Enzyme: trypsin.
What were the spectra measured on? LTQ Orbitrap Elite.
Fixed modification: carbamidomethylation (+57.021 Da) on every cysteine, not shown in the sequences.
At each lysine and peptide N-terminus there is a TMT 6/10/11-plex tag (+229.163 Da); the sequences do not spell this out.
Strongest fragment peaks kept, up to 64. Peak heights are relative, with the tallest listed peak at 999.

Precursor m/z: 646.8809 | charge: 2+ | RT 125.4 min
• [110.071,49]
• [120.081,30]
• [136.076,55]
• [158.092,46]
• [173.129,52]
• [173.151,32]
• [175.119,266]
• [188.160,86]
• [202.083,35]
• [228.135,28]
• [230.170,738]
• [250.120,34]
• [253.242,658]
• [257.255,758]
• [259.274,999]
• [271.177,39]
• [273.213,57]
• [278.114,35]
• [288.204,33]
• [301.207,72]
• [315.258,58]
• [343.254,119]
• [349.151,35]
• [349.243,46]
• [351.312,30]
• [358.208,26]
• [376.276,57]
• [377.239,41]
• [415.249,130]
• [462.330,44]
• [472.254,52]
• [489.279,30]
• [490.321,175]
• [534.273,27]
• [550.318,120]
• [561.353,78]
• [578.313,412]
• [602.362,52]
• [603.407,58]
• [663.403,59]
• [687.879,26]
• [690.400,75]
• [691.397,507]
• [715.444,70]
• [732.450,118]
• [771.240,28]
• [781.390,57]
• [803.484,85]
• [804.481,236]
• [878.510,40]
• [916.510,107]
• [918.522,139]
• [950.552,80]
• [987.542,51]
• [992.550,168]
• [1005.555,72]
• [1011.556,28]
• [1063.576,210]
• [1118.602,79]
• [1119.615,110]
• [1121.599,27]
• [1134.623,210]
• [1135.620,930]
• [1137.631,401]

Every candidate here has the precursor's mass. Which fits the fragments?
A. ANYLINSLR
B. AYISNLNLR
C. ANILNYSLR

Option A, ANYLINSLR.

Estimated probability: 99%
What each peak is:
136.076	Imm-Y
158.092	y1-NH3
175.119	y1
230.170	intact tag
271.177	y2-NH3
273.213	a1
288.204	y2
301.207	b1
358.208	y3-NH3
415.249	b2
472.254	y4-NH3
489.279	y4
550.318	a3
578.313	b3
602.362	y5
663.403	a4
691.397	b4
715.444	y6
804.481	b5
878.510	y7
918.522	b6
987.542	b7-H2O
992.550	y8
1005.555	b7
Likely interfering peptide: LFIEANK (2+, m/z 646.90): y1 376.276, b2 490.321, y3 561.353, b3 603.407, y4 690.400, b4 732.450, b5 803.484, y6 950.552